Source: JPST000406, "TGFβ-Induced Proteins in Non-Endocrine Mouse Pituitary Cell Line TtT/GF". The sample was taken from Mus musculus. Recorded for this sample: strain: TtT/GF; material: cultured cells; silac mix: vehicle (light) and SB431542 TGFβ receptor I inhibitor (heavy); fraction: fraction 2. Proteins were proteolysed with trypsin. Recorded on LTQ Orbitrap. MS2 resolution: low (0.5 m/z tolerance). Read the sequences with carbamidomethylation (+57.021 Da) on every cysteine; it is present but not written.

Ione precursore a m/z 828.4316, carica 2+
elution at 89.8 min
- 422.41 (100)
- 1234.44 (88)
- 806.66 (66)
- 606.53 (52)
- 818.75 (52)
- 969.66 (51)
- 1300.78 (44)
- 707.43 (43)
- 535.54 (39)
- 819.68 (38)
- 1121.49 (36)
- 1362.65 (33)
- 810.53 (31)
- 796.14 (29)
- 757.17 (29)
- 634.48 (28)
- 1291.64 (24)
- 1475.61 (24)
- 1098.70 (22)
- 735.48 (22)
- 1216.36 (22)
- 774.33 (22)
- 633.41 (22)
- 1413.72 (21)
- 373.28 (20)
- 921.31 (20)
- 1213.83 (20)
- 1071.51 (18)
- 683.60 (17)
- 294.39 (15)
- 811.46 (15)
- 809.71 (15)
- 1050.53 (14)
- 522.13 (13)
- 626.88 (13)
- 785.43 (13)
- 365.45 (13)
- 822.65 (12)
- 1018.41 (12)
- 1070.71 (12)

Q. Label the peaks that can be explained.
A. {"y(2)": 294.39, "y(3)": 365.45, "y(4)": 422.41, "y(5)": 535.54, "y(6)": 606.53, "y(7)": 735.48, "y(8)": 822.65, "y(9)": 969.66, "y(10)": 1098.70, "y(11)": 1213.83, "y(12)": 1300.78, "y(13)": 1413.72, "y(13)++": 707.43, "b(8)": 921.31, "b(9)": 1050.53, "b(10)": 1121.49, "b(11)": 1234.44, "b(12)": 1291.64, "b(13)": 1362.65, "b(14)": 1475.61}

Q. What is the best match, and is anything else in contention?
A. LEISDEFSEAIGALR(+6) - near certain

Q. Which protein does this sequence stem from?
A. EH domain-containing protein 2 (Ehd2, Q8BH64), residues 194 to 208.

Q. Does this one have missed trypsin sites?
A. No missed cleavages.